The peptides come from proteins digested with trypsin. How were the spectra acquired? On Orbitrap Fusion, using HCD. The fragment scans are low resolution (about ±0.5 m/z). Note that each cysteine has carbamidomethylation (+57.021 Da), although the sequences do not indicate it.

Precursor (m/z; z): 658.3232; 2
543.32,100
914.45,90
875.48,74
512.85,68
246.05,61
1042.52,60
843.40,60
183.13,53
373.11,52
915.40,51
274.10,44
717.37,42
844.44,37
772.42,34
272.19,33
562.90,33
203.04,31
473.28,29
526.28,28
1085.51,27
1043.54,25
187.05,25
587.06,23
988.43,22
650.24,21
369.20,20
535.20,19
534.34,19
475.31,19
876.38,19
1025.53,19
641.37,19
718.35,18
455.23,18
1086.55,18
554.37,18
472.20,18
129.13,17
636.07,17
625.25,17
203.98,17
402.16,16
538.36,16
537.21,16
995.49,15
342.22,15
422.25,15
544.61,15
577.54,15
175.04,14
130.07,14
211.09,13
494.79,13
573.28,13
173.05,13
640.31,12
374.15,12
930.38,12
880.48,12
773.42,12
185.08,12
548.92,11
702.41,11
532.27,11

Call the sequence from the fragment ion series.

With m/z 658.3232 and charge 2+, the precursor has a neutral mass of 1314.632 Da.

y ions: C-terminus first, starting mass water plus a proton (19.018):
y1 175.04: +156.02 = R
y2 272.19: +97.15 = P
y3 373.11: +100.92 = T
y4 472.20: +99.09 = V
y5 543.32: +71.12 = A
y7 772.42: +229.10 = maybe D + N, or K/Q + T; order not shown
y8 843.40: +70.98 = A
y9 914.45: +71.05 = A
y10 1042.52: +128.07 = K/Q
Mass difference, last y ion to MH+: 273.12 = maybe C(+57.02) + L/I, or S + W; order not shown

Reading the b ions from the N-terminus, with a proton (1.007) as the start:
b2 274.10: +273.09 = maybe C(+57.02) + L/I, or S + W; order not shown
b3 402.16: +128.06 = K/Q
b4 473.28: +71.12 = A

The steps fix {273.09}(K/Q)AA{229.10}AVTPR, where a mass stands for residues that they leave open.

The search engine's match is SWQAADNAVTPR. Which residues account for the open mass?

Gap 273.09 -> SW (273.111)
Gap 229.10 -> DN (229.070)
Peptide mass: 1314.632 Da (calculated).

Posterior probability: 0.99
Interpreted peaks:
y(1) 175.04
a(2) 246.05
y(2) 272.19
b(2) 274.10
y(3) 373.11
b(3) 402.16
y(8)++ 422.25
b(4)-H2O or y(4)-NH3 455.23
y(4) 472.20
b(4) 473.28
b(5)-H2O or y(5)-NH3 526.28
y(5) 543.32
y(6)-NH3 640.31
y(7) 772.42
y(7) iso1 773.42
y(8) 843.40
y(9) 914.45
y(9) iso1 915.40
y(10)-NH3 1025.53
y(10) 1042.52
y(10) iso1 1043.54